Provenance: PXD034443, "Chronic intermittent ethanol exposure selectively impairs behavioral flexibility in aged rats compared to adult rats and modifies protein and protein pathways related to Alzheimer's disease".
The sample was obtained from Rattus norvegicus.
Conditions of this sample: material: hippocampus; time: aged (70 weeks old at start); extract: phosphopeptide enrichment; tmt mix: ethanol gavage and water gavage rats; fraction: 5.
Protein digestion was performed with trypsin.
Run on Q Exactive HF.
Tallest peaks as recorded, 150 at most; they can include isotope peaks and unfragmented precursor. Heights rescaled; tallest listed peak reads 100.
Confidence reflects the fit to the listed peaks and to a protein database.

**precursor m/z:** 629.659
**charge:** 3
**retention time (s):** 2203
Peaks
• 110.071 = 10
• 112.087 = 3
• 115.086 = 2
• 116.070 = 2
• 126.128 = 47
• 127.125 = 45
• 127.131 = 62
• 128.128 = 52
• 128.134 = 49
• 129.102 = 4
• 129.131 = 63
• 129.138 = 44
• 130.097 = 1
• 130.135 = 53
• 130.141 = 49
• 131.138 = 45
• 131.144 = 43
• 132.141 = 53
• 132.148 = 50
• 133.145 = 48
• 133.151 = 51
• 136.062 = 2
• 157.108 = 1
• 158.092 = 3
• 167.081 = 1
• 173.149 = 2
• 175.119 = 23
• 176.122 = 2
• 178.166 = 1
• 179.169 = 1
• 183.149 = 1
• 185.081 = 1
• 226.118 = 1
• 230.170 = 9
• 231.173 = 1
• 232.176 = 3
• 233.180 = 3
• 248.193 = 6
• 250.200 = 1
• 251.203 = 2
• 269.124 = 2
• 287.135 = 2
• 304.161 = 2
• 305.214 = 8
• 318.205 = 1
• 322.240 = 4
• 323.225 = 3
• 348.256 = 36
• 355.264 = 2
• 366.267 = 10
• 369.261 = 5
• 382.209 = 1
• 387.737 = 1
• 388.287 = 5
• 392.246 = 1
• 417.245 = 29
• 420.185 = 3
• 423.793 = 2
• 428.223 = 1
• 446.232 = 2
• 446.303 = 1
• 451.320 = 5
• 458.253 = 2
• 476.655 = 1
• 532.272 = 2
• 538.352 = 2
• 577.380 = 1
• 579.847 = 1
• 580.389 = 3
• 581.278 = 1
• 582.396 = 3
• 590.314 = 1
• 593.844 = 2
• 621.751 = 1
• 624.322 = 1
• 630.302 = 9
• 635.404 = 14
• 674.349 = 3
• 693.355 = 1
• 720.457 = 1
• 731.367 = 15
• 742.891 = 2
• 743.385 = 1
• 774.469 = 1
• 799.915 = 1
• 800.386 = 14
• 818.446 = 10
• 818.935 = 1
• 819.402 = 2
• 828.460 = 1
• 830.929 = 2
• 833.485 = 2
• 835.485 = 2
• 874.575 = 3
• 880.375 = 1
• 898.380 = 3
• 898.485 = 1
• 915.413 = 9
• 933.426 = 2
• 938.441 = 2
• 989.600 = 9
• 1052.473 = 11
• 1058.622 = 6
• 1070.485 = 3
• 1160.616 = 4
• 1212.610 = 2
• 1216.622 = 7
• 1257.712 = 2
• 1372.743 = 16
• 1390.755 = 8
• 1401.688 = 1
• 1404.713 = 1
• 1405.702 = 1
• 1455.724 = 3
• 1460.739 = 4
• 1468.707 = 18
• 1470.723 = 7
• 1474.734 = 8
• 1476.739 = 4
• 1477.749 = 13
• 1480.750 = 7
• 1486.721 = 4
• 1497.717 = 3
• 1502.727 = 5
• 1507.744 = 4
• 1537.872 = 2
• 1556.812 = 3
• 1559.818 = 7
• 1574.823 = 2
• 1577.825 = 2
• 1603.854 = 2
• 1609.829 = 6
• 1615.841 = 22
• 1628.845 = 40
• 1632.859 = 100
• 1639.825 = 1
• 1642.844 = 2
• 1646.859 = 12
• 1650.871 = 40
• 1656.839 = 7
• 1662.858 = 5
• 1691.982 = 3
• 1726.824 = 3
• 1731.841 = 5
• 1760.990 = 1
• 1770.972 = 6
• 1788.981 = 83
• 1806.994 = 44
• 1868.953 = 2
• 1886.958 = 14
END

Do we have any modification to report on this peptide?
Yes, modified as follows: a TMTpro tag on the N-terminus, a TMTpro tag on K1 and phosphorylation on S4.

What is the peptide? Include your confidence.
(+304.21)-K(+304.21)HDS(+79.97)GAADLER
P(correct): 0.99

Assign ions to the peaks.
110.071,immonium H
112.087,immonium R-NH3
126.128,tag reporter
127.125,tag reporter
127.131,tag reporter
128.128,tag reporter
128.134,tag reporter
129.131,tag reporter
129.138,tag reporter
130.135,tag reporter
130.141,tag reporter
131.138,tag reporter
131.144,tag reporter
132.141,tag reporter
132.148,tag reporter
133.145,tag reporter
133.151,tag reporter
157.108,y(1)-H2O
158.092,y(1)-NH3
175.119,y(1)
176.122,y(1) isotope
287.135,y(2)-NH3
304.161,y(2)
305.214,intact tag
369.261,b(1)(2+)
417.245,y(3)
532.272,y(4)
593.844,b(6)-H3PO4(2+)
674.349,y(6)
731.367,y(7)
800.386,y(8)-H3PO4
874.575,b(2)
915.413,y(9)-H3PO4
989.600,b(3)
1052.473,y(10)-H3PO4
1058.622,b(4)-H3PO4
1257.712,b(7)-H3PO4
1372.743,b(8)-H3PO4
1470.723,b(8)
1886.958,precursor

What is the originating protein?
Huntingtin interacting protein K (Hypk, A0ABK0LRE4), residues 35 to 45.

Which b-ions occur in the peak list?
b1, b2, b3 and b8.

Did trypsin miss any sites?
1, on the C-terminal side of K1.